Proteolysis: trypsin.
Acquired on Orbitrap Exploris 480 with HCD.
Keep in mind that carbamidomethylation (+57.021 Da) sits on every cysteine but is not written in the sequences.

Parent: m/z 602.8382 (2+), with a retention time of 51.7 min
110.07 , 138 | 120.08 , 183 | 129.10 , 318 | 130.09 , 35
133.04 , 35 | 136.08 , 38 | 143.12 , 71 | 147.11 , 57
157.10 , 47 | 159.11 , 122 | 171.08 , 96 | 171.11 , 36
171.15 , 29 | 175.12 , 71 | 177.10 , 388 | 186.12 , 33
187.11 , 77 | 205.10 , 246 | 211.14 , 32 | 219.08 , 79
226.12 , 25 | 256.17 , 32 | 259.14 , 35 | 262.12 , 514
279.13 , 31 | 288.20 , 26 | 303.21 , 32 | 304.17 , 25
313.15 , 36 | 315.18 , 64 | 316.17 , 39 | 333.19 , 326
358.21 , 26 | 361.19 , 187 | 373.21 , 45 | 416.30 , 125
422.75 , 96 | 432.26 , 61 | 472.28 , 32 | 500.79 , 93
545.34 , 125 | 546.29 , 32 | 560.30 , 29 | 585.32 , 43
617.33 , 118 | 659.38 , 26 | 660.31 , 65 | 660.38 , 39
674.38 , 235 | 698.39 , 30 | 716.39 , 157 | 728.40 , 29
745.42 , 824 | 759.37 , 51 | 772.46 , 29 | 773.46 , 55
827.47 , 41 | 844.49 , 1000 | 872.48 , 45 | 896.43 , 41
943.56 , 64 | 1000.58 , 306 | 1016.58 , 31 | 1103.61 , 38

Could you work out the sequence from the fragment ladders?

Precursor m/z 602.8382, charge 2+, neutral mass 1203.662 Da.

y ladder (C-terminus first), start = water + proton (19.018):
y1 147.11: +128.09 = K
y2 303.21: +156.10 = R
y3 416.30: +113.09 = L/I
y4 545.34: +129.04 = E
y5 674.38: +129.04 = E
y6 745.42: +71.04 = A
y7 844.49: +99.07 = V
y8 943.56: +99.07 = V
y9 1000.58: +57.02 = G
Intact peptide (MH+) less the final y ion: 204.09 = a gap consistent with F + G

b series, reading in from the N-terminus, initial value a proton (1.007):
b2 205.10: +204.09 = a gap consistent with F + G
b3 262.12: +57.02 = G
b4 361.19: +99.07 = V

Reading, N- to C-terminus: <204.09>GVVAEELRK (unresolved stretches are given as masses). Each L may be isoleucine.

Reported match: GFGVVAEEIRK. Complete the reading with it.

204.09 Da is GF, whose residues add up to 204.090.
The whole peptide comes to 1203.661 Da, against 1203.662 measured.

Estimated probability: 99%
Marked peaks:
844.49,y7
745.42,y6
262.12,b3
177.10,a2
333.19,a4
129.10,y1-H2O
1000.58,y9
205.10,b2
674.38,y5
361.19,b4
120.08,imm F
416.30,y3
545.34,y4
422.75,y7++
500.79,y9++
143.12,int VA-CO
943.56,y8
147.11,y1
157.10,int GV
373.21,y6++
827.47,y7-NH3
171.11,int VA
130.09,y1-NH3
472.28,y8++
256.17,int GVV
303.21,y2
728.40,y6-NH3
304.17,int FGV